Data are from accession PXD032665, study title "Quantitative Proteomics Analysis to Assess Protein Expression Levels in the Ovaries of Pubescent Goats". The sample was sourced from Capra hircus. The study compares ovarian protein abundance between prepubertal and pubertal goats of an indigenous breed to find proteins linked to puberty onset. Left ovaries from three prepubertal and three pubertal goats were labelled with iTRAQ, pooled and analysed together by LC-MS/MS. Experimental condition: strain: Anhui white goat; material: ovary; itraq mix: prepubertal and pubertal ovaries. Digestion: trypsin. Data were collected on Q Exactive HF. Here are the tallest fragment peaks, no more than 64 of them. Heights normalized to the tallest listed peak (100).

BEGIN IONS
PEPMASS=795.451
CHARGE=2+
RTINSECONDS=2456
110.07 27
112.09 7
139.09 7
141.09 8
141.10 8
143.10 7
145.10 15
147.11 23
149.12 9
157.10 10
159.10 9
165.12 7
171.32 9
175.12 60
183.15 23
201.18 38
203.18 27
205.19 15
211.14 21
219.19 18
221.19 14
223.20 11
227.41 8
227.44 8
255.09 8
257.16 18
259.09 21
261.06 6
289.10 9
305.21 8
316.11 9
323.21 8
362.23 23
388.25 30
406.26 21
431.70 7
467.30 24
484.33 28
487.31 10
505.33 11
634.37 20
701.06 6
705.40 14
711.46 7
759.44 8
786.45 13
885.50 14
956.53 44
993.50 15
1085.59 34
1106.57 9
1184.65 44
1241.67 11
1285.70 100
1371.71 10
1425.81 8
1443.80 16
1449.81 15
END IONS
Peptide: (itraq8)-TVEAC(pam)NLPIVR
Conf.: 0.90
Modified residues: an iTRAQ 8-plex tag on the N-terminus and propionamide on C5 | Formula: C62[13C]7H120N19[15N]O20S | Cleavages seen: 8 of 10 | From protein: Protein AMBP (AMBP, A0A8C2QU99) | Protein positions: 283-293 | Precursor neutral mass: 1588.887 Da | Order not fixed by the main ion series: P8-V10
What each peak is: [(112.09, "imm(R-NH3)"), (175.12, "y1"), (257.16, "y2-NH3"), (406.26, "b1"), (467.30, "y4-NH3"), (484.33, "y4"), (487.31, "b2-H2O"), (505.33, "b2"), (634.37, "b3"), (705.40, "b4"), (711.46, "y6"), (786.45, "prec-H2O++"), (885.50, "y7"), (956.53, "y8"), (993.50, "b6"), (1085.59, "y9"), (1106.57, "b7"), (1184.65, "y10")]